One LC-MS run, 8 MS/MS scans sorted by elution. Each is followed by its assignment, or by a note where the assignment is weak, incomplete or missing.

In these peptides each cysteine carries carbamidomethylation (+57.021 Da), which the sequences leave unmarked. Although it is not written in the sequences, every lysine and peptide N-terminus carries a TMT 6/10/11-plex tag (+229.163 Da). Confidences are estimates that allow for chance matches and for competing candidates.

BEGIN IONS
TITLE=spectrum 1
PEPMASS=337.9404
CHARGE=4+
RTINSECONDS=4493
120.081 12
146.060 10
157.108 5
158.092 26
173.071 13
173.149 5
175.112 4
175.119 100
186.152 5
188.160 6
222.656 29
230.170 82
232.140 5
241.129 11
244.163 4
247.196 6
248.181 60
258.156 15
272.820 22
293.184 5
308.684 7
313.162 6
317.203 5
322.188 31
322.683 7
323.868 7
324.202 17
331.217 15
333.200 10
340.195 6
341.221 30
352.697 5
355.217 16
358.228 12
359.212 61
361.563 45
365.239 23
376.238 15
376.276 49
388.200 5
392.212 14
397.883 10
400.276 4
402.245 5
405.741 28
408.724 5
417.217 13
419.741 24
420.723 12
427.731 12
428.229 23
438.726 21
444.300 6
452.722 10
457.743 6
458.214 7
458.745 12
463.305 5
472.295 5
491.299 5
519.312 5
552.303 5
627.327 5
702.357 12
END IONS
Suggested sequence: EREMELRR via the M+1 peak - firm
Order taken from the database: none
Fragment ions: y1 = 175.119 | y2 = 331.217 | y3 = 444.300 | y3^2+ = 222.656 | y5^2+ = 352.697 | y6^2+ = 417.217 | b1 = 359.212 | b2^2+ = 258.156 | b3^2+ = 322.683 | b4^2+ = 388.200 | b5^2+ = 452.722 | y1-H2O = 157.108 | y1-NH3 = 158.092 | b3-NH3 = 627.327 | intact tag = 230.170

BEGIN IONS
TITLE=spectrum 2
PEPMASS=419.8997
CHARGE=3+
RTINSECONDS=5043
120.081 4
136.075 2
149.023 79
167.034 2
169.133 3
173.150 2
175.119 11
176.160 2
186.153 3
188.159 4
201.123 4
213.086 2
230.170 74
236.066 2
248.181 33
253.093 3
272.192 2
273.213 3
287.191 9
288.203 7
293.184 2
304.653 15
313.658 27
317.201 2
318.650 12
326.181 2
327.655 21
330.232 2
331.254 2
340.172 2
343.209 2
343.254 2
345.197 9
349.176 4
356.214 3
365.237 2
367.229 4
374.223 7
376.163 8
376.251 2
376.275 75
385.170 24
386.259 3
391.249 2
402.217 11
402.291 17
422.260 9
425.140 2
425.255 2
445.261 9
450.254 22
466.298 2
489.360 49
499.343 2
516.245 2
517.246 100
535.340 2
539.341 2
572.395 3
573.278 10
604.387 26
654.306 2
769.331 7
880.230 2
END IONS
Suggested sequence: DGDHDLK - firm
Order taken from the database: none
Fragment ions: y1 = 376.275 | y2 = 489.360 | y3 = 604.387 | b1 = 345.197 | b2 = 402.217 | b3 = 517.246 | b4 = 654.306 | b4^2+ = 327.655 | b5 = 769.331 | b5^2+ = 385.170 | b4-H2O^2+ = 318.650 | b5-H2O^2+ = 376.163 | a1 = 317.201 | a2 = 374.223 | int DH = 253.093 | int GDHD = 425.140 | intact tag = 230.170

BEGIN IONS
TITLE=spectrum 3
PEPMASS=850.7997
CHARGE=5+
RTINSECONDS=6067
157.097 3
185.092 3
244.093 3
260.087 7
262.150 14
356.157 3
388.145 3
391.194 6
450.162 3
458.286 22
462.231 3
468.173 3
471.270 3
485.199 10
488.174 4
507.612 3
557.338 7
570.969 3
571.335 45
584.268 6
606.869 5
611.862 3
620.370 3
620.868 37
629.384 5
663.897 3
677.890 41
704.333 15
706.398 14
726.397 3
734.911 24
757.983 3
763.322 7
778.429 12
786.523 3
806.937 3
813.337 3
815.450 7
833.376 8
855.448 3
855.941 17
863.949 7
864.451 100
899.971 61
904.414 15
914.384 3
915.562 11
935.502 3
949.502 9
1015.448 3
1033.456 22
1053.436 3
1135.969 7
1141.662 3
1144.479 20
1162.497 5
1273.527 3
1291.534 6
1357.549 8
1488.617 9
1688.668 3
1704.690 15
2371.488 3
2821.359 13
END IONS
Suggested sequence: AKQEPEVNGGSGDAVPSGNEVSENM[+15.9949]EEEAENQAESR via the M+1 peak - fair / AKQEPEVNGGSGDAVP[+15.9949]SGNEVSENMEEEAENQAESR via the M+1 peak - speculative
These differ only in where the modification sits.
Fragment ions for the leading candidate: y2 = 262.150 | y3 = 391.194 | y4 = 462.231 | y6 = 704.333 | y7 = 833.376 | y8 = 904.414 | y9 = 1033.456 | y10 = 1162.497 | y11 = 1291.534 | b3 = 786.523 | b4 = 915.562 | b4^2+ = 458.286 | b6 = 1141.662 | b6^2+ = 571.335 | b7^2+ = 620.868 | b8^2+ = 677.890 | b9^2+ = 706.398 | b10^2+ = 734.911 | b11^2+ = 778.429 | b12^2+ = 806.937 | b13^2+ = 864.451 | b14^2+ = 899.971 | b15^2+ = 949.502 | y9-H2O = 1015.448 | y10-H2O = 1144.479 | y11-H2O = 1273.527 | y13-CH4SO = 1488.617 | y15-CH4SO = 1704.690 | b7-H2O^2+ = 611.862 | b10-NH3^2+ = 726.397 | b13-H2O^2+ = 855.448 | b13-NH3^2+ = 855.941 | int PS-CO = 157.097 | int PS = 185.092 | int NE = 244.093 | int SGD = 260.087 | int PSGN = 356.157 | int SGNE = 388.145 | int PSGNE = 485.199 | int PSGNEV = 584.268

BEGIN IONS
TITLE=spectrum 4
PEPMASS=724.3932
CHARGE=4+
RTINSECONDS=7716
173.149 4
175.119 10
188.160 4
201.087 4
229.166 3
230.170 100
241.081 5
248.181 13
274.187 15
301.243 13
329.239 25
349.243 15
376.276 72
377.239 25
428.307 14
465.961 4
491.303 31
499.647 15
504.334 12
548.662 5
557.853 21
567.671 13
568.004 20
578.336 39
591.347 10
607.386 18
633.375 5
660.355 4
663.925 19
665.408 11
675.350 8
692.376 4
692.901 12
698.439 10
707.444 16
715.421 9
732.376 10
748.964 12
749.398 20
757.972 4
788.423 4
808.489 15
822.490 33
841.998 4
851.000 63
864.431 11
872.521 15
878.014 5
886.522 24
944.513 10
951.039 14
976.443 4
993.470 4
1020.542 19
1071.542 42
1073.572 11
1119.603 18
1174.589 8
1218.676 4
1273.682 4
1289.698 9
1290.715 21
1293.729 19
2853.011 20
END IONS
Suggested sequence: RKLEEVLSTEGAEEN[+0.9840]GNSDK via the M+1 peak - good
Order taken from the database: R1-E5
Fragment ions: y1 = 376.276 | y2 = 491.303 | y3 = 578.336 | y4 = 692.376 | y5 = 749.398 | y6 = 864.431 | y7 = 993.470 | b5^2+ = 557.853 | b6^2+ = 607.386 | b7^2+ = 663.925 | b8^2+ = 707.444 | b9^2+ = 757.972 | b10^2+ = 822.490 | b10^3+ = 548.662 | b11^2+ = 851.000 | b11^3+ = 567.671 | b12^2+ = 886.522 | b12^3+ = 591.347 | b13^2+ = 951.039 | y4-NH3 = 675.350 | y5-NH3 = 732.376 | y7-NH3 = 976.443 | b8-H2O^2+ = 698.439 | b9-H2O^2+ = 748.964 | b11-H2O^2+ = 841.998 | b12-NH3^2+ = 878.014 | int AE = 201.087 | intact tag = 230.170 | b11^3+ iso1 = 568.004

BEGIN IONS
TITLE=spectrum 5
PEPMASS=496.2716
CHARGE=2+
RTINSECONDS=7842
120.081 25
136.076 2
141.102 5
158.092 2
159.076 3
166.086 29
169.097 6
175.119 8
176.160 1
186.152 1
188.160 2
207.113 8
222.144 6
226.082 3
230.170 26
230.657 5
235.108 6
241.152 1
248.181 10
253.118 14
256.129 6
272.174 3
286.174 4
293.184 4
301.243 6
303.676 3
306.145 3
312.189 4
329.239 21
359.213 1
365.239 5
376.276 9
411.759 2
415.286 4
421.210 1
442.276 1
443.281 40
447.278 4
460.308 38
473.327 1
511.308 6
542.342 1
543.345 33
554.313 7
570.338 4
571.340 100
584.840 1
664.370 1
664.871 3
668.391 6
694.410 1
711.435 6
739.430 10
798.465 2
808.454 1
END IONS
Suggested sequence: VNQPASF - firm
Order taken from the database: none
Fragment ions: y1 = 166.086 | y2 = 253.118 | y4 = 421.210 | b1 = 329.239 | b2 = 443.281 | b3 = 571.340 | b4 = 668.391 | b5 = 739.430 | y2-H2O = 235.108 | y3-H2O = 306.145 | b3-NH3 = 554.313 | b6-H2O = 808.454 | a1 = 301.243 | a2 = 415.286 | a3 = 543.345 | a5 = 711.435 | int PA-CO = 141.102 | int AS = 159.076 | int PA = 169.097 | int PAS = 256.129 | imm. F = 120.081 | intact tag = 230.170

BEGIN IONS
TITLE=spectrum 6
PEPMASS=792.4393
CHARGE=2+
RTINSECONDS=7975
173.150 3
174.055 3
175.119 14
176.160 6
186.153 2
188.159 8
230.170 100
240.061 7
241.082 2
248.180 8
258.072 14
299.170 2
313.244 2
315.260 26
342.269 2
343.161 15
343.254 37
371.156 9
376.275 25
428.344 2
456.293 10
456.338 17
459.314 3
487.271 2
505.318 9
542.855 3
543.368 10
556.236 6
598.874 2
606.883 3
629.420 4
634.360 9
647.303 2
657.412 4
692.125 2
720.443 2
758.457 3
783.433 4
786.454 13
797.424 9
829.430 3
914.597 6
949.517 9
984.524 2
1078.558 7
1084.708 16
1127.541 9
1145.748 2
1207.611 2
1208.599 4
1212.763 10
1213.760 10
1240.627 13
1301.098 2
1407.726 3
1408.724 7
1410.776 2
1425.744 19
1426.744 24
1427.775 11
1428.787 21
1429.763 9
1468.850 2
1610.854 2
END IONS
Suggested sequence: ILSNEYEEK via the M+1 peak - firm
Order taken from the database: none
Fragment ions: y1 = 376.275 | y2 = 505.318 | y3 = 634.360 | y4 = 797.424 | y7 = 1127.541 | y8 = 1240.627 | b1 = 343.254 | b2 = 456.338 | b3 = 543.368 | b4 = 657.412 | b5 = 786.454 | b6 = 949.517 | b7 = 1078.558 | b8 = 1207.611 | a1 = 315.260 | a2 = 428.344 | a4 = 629.420 | a5 = 758.457 | p-NH3^2+ = 783.433 | intact tag = 230.170

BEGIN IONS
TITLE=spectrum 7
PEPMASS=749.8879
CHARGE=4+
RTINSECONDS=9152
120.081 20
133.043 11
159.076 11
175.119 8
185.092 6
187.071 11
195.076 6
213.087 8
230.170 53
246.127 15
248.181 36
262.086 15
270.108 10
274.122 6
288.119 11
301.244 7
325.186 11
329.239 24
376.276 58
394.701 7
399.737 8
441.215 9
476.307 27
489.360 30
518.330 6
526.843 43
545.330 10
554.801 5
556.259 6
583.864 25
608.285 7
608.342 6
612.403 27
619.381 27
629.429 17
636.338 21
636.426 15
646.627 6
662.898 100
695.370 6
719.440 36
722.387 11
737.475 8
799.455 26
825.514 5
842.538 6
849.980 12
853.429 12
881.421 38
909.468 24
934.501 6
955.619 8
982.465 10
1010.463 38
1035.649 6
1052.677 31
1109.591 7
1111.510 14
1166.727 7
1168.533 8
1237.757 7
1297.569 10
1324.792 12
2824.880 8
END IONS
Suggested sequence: VFCNMETGETCISANPLNVPRK via the M+1 peak - firm
Order taken from the database: N4-M5, N18-V19, P20-R21
Fragment ions: y1 = 376.276 | y3 = 629.429 | y5 = 842.538 | y6 = 955.619 | y7 = 1052.677 | y7^2+ = 526.843 | y8 = 1166.727 | y8^2+ = 583.864 | y9 = 1237.757 | y9^2+ = 619.381 | y10 = 1324.792 | y10^2+ = 662.898 | y11^2+ = 719.440 | y12^2+ = 799.455 | y13^2+ = 849.980 | b1 = 329.239 | b2 = 476.307 | b3 = 636.338 | b5 = 881.421 | b6 = 1010.463 | b7 = 1111.510 | b8 = 1168.533 | b9 = 1297.569 | y3-NH3 = 612.403 | y5-NH3 = 825.514 | y7-NH3 = 1035.649 | y7-NH3^2+ = 518.330 | y15-NH3^2+ = 934.501 | a1 = 301.244 | a3 = 608.342 | a5 = 853.429 | a6 = 982.465 | int TG = 159.076 | int GE = 187.071 | int CI-CO = 246.127 | int TC = 262.086 | int ETG-H2O = 270.108 | int CI = 274.122 | int ETG = 288.119 | int NPL = 325.186 | imm. F = 120.081 | imm. C(cam) = 133.043 | intact tag = 230.170

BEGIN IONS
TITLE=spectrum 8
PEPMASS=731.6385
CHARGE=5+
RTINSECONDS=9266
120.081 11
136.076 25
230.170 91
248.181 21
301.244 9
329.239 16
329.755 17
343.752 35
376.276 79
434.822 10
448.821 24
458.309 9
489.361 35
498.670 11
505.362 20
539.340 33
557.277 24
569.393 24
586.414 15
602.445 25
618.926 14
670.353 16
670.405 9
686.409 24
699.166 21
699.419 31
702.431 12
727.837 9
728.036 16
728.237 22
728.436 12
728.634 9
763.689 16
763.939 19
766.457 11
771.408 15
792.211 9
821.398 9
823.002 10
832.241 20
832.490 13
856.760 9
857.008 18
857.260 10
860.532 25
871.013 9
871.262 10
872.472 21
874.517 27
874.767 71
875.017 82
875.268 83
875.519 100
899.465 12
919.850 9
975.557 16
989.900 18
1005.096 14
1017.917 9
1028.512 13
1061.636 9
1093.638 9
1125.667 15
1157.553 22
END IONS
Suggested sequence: VKPLLQVTRQEEELQAKDEELLK via the M+1 peak - firm
Order taken from the database: P3-L4, T8-R9, Q10-E13, A16-K17
Fragment ions: y1 = 376.276 | y2 = 489.361 | y3 = 602.445 | y5 = 860.532 | y6 = 975.557 | y8^2+ = 702.431 | y9^2+ = 766.457 | y10^2+ = 823.002 | y19^3+ = 919.850 | y21^3+ = 989.900 | b1 = 329.239 | b2^2+ = 343.752 | b4^2+ = 448.821 | b5^2+ = 505.362 | b6^2+ = 569.393 | b7^2+ = 618.926 | b9^3+ = 498.670 | b13^2+ = 1005.096 | b13^3+ = 670.405 | b14^2+ = 1061.636 | b15^2+ = 1125.667 | b20^3+ = 1017.917 | a1 = 301.244 | p-H2O^5+ = 727.837 | p-NH3^5+ = 728.036 | intact tag = 230.170 | p-NH3^5+ iso1 = 728.237 | p-NH3^5+ iso2 = 728.436 | p-NH3^5+ iso3 = 728.634

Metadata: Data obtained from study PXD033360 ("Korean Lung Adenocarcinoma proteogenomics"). In terms of species, the sample is from Homo sapiens. Recorded for this sample: material: lung tissue; clinical group: never-smoker lung adenocarcinoma without EGFR or ALK alteration; extract: tryptic peptides, high-pH reversed-phase fraction, global proteome; fraction: 12. The protease used was trypsin. Instrument: Q Exactive, HCD.